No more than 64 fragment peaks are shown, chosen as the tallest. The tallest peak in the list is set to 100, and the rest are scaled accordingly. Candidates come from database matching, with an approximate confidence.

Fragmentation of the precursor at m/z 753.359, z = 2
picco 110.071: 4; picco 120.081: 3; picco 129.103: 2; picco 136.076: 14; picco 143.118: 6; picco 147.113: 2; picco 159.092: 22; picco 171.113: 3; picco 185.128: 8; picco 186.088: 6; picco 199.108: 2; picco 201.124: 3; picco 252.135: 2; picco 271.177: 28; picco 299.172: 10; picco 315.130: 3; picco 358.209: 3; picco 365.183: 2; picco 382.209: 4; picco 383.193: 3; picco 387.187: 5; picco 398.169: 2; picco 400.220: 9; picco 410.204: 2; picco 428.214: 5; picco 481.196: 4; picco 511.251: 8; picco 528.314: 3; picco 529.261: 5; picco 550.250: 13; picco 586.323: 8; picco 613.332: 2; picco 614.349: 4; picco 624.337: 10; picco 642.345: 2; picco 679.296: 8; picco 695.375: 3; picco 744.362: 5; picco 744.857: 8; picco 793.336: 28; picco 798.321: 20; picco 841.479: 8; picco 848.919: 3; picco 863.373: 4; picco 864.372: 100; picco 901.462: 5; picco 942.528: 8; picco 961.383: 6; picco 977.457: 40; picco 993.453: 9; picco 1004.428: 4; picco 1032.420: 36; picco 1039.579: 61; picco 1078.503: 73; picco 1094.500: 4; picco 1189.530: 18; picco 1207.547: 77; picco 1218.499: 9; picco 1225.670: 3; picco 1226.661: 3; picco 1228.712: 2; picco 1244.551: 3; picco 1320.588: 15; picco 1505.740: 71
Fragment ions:
185.128	y1 +R(+10.01)
387.187	y3 +SD
550.250	y4 +Y
679.296	y5 +E
793.336	y6 +N
864.372	y7 +A
977.457	y8 +I
1078.503	y9 +T
1207.547	y10 +E
186.088	b3 +AGG
299.172	b4 +I
428.214	b5 +E
529.261	b6 +T
642.345	b7 +I
410.204	b5-H2O
511.251	b6-H2O
624.337	b7-H2O
695.375	b8-H2O
1189.530	b12-NH3
271.177	a4
400.220	a5
614.349	a7
143.118	GI-CO internal
171.113	GI internal
315.130	ANE internal
136.076	imm Y
Peptide candidates:
  AGGIETIANEYSDR(+10.01) - 99%
Elemental formula: C56[13C]6H98N14[15N]4O25; Calculated mass: 1504.7033 Da; Intensity explained: 58%; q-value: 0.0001; Protein match: Heat shock 70 kDa protein 4 (HSPA4, P34932); Taxon: Homo sapiens; Residues whose order the peaks leave open: A1-G3, S12-D13

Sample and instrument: Sample from Homo sapiens. The study identifies proteins that interact with PD-1 in Jurkat T cells expressing Twin-Strep-tagged PD-1 after contact with SILAC heavy-labelled Raji B cells, expressing or lacking PD-L1, that present the superantigen SEE. Cells were analysed before stimulation and after 2 min of stimulation, in three independent replicates. Proteins were subjected to digestion with trypsin. What were the spectra measured on? Orbitrap Fusion Lumos. Fragment m/z values are singly charged equivalents where a charge could be assigned, and as recorded otherwise.